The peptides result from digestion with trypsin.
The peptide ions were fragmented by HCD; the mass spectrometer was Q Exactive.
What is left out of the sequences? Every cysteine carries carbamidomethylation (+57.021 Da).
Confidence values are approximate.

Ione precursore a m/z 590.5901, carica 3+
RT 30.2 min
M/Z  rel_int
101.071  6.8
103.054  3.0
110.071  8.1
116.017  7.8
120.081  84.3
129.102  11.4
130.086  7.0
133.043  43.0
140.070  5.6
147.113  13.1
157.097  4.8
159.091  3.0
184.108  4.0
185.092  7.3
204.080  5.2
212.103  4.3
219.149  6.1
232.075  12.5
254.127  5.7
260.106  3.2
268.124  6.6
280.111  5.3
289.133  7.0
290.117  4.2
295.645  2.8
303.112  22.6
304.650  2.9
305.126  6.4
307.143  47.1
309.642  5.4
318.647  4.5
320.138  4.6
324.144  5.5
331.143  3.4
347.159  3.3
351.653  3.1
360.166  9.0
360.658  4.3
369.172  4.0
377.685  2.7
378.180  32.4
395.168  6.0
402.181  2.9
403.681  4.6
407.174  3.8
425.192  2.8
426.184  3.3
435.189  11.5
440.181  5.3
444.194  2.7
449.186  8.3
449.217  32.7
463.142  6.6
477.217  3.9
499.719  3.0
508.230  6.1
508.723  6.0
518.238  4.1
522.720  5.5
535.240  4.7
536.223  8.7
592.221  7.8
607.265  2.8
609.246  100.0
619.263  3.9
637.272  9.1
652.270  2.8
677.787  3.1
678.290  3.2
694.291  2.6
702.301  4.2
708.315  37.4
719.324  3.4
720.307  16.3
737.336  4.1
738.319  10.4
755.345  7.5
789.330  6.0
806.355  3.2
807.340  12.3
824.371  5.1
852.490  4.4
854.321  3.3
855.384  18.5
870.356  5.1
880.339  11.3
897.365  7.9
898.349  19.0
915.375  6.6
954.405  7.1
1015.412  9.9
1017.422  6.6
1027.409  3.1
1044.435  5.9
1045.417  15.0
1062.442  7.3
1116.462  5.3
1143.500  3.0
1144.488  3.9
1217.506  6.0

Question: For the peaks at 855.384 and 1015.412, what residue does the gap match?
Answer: It works out to 160.028, which fits cysteine (C) with carbamidomethylation (residue mass 160.031).

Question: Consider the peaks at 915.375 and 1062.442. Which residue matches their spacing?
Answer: The residue mass of phenylalanine (F) is 147.068, which matches the gap of 147.067.

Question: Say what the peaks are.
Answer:
- 101.071: a1
- 110.071: immonium H
- 120.081: immonium F
- 129.102: y1-H2O
- 130.086: y1-NH3
- 133.043: immonium C(cam)
- 147.113: y1
- 159.091: immonium W
- 204.080: CA-CO internal
- 212.103: b2-H2O
- 232.075: CA internal
- 260.106: VC internal
- 268.124: b4-H2O(2+)
- 289.133: y2-H2O
- 290.117: y2-NH3
- 303.112: CAA internal
- 305.126: y5(2+)
- 307.143: y2
- 318.647: b5-H2O(2+)
- 324.144: WH internal
- 331.143: VCA internal
- 360.166: y3-H2O
- 369.172: b6-H2O(2+)
- 378.180: y3
- 402.181: VCAA internal
- 407.174: CFV internal
- 425.192: TWH internal
- 449.186: b7-H2O(2+)
- 449.217: y4
- 463.142: CAAC internal
- 522.720: b8-H2O(2+)
- 535.240: b4-H2O
- 536.223: b4-NH3
- 592.221: y5-NH3
- 609.246: y5
- 637.272: b5-NH3
- 652.270: b10-H2O(2+)
- 677.787: y11(2+)
- 678.290: y11(2+)+i
- 708.315: y6
- 737.336: b6-H2O
- 738.319: b6-NH3
- 755.345: b6
- 855.384: y7
- 897.365: b7-H2O
- 898.349: b7-NH3
- 915.375: b7
- 1015.412: y8
- 1044.435: b8-H2O
- 1045.417: b8-NH3
- 1062.442: b8
- 1116.462: y9
- 1143.500: b9-H2O
- 1144.488: b9-NH3
- 1217.506: y10

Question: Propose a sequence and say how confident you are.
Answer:
1) QTWHTTCFVCAACK	99%

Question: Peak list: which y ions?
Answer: y1, y2, y3, y4, y5, y6, y7, y8, y9, y10 and y11.

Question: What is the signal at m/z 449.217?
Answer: That's y4 at m/z 449.217, in other words the last 4 residues (AACK), charge 1+.